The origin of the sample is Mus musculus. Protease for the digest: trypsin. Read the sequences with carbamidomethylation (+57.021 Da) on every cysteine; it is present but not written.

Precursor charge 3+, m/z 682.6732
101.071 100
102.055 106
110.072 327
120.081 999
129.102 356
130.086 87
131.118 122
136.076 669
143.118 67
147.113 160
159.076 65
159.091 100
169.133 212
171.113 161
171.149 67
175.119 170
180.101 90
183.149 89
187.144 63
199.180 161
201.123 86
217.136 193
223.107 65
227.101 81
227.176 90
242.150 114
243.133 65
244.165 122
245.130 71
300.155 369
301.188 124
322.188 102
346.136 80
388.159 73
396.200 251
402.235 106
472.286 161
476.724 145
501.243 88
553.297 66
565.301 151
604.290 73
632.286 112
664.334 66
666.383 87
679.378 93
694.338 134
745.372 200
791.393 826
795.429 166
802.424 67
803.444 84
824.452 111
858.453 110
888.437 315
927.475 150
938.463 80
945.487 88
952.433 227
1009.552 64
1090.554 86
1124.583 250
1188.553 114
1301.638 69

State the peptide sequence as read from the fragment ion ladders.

The precursor appears at m/z 682.6732 with charge 3+; its neutral mass is 2044.998 Da.

Reading the y ions from the C-terminus, with water plus a proton (19.018) as the start:
y1 147.113: +128.095 = K
y2 244.165: +97.052 = P
y3 301.188: +57.023 = G
y4 402.235: +101.047 = T
y5 565.301: +163.066 = Y
y6 694.338: +129.037 = E
y7 791.393: +97.055 = P
y8 938.463: +147.070 = F
y10 1188.553: +250.090 = maybe S + Y; order not shown
y11 1301.638: +113.085 = L/I
What is left from the last y ion to MH+: 744.37 = a gap (residues unknown)

b series from the N-terminal end, starting value H+ (1.007):
b2 245.130: +244.123 = maybe F + P, or L/I + M; order not shown
b? 632.286: +387.156 = a gap (residues unknown)
b? 745.372: +113.086 = L/I
b? 858.453: +113.081 = L/I
b? 945.487: +87.034 = S

Across the two ladders, b 945.487 to the complement of y 938.463: 163.06 = Y

What the steps support is [244.123 Da][387.156 Da]LLSYFPEYTGPK; they leave the rest open. I and L are not distinguished.

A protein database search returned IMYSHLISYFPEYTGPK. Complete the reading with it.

- IM: calculated 244.125, observed 244.123
- YSH: calculated 387.154, observed 387.156
Peptide mass: 2044.997 Da (calculated).

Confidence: 99%
Assigned peaks: {"147.113": "y(1)", "244.165": "y(2)", "301.188": "y(3)", "402.235": "y(4)", "565.301": "y(5)", "694.338": "y(6)", "791.393": "y(7)", "396.200": "y(7)++", "938.463": "y(8)", "1188.553": "y(10)", "1301.638": "y(11)", "245.130": "b(2)", "632.286": "b(5)", "745.372": "b(6)", "858.453": "b(7)", "945.487": "b(8)", "129.102": "y(1)-H2O", "130.086": "y(1)-NH3", "927.475": "b(8)-H2O", "217.136": "a(2)", "604.290": "a(5)", "159.076": "internal TG", "199.180": "internal LI-CO", "201.123": "internal IS", "227.101": "internal PE", "227.176": "internal LI", "388.159": "internal YSH", "501.243": "internal YSHL", "102.055": "imm. E", "110.072": "imm. H", "120.081": "imm. F", "136.076": "imm. Y"}